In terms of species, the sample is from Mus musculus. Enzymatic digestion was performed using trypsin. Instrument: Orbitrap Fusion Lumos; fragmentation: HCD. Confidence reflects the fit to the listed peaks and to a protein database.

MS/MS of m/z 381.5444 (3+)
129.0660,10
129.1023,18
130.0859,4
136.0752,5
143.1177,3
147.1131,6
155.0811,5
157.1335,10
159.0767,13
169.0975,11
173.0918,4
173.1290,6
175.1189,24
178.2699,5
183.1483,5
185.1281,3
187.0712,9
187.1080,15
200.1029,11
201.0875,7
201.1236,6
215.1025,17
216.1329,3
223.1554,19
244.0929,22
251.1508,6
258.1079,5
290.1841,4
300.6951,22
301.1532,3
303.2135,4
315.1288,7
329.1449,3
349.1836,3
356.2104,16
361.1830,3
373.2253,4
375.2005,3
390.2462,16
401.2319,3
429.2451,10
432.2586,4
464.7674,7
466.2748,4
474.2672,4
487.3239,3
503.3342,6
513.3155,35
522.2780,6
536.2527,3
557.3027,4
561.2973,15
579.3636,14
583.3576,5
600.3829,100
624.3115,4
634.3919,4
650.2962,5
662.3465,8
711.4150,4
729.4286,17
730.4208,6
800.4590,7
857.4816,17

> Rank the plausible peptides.
VDAGAEPISKR
How sure: confident
Runners-up: none found

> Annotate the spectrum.
AG internal = 129.07, DA-28 internal = 159.08, AE-28 internal = 173.09, IS-28 internal = 173.13, y1 = 175.12, DA internal = 187.07, a2 = 187.11, AGA internal = 200.10, AE internal = 201.09, IS internal = 201.12, b2 = 215.10, SK internal = 216.13, DAG internal = 244.09, GAE internal = 258.11, y5^2 = 300.70, y2 = 303.21, DAGA internal = 315.13, AGAE internal = 329.14, y6-18^2 = 356.21, y3 = 390.25, y8^2 = 429.25, y9^2 = 464.77, y4 = 503.33, y10^2 = 522.28, y5-17 = 583.36, y5 = 600.38, y6-18 = 711.42, y6 = 729.43, y7 = 800.46, y8 = 857.48